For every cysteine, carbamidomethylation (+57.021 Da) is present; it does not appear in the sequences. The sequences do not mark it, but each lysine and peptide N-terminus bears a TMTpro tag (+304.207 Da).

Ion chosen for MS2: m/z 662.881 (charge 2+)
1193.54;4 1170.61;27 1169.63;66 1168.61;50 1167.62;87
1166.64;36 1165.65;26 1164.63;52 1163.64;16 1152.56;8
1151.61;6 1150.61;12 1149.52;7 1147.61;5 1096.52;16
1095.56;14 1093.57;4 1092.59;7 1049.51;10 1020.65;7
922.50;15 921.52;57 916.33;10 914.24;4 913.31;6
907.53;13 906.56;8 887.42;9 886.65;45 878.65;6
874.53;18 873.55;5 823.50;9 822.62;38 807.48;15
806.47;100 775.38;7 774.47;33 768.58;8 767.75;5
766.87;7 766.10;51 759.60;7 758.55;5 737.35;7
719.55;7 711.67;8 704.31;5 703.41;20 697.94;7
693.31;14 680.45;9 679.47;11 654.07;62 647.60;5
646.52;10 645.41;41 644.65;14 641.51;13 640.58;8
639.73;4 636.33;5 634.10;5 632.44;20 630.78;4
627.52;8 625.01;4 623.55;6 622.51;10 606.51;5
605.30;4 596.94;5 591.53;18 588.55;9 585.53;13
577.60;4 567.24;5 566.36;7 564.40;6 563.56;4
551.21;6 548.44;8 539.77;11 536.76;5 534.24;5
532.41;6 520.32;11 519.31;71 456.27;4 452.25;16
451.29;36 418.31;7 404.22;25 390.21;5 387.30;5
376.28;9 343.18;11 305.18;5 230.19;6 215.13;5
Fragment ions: y4 551.21; y6 693.31; y7 806.47; y8 921.52; b2 519.31; b3 632.44; b4 703.41; b5 774.47; b7 1049.51; b8 1150.61; y4-NH3 534.24; y5-NH3 605.30; a1 376.28; y3 or b1 404.22; prec-H2O^2 654.07; b2 isotope 520.32; b4 isotope 704.31; b5 isotope 775.38; y7 isotope 807.48; y8 isotope 922.50; b8 isotope 1151.61
Candidate peptides:
- VDLAAFQTR (confident)
Modifications: only the fixed ones | Chemical formula: C53[13C]7H98N14[15N]2O17 | Explained intensity: 32% | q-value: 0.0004 | Order taken from the database: F6-Q7

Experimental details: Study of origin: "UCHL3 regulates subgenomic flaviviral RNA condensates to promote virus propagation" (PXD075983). The sample analysed here came from Homo sapiens. Experimental condition: strain: HEK293; material: streptavidin pulldown of cell lysate; extract: biotinylated proteins (BASU proximity labelling, streptavidin enrichment); mixed conditions: ZIKV sfRNA-BoxB or control RNA motif, Zika virus or mock infection. Protease used: trypsin. The fragmentation method was CID, and the measurements were made on Q Exactive HF. The fragment scans are low resolution (about ±0.5 m/z).